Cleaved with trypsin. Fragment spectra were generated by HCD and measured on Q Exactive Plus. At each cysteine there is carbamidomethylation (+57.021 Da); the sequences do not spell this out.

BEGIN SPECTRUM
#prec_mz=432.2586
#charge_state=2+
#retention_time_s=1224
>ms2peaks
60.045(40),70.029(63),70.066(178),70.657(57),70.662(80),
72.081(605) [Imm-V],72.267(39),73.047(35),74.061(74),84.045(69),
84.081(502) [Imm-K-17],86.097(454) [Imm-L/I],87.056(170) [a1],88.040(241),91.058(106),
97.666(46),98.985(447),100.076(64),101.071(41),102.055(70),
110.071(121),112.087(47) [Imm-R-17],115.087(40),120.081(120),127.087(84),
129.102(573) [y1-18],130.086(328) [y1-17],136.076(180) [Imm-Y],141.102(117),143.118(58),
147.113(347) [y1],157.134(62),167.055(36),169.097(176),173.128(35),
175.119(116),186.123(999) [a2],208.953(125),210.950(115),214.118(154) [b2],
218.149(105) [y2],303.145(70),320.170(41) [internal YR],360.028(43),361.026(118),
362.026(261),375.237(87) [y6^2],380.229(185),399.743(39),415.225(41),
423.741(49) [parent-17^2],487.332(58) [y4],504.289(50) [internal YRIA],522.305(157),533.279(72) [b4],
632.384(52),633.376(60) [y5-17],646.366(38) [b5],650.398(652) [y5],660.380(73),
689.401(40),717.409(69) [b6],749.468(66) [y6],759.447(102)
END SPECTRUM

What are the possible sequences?
NVYRIAK
Probability: 99%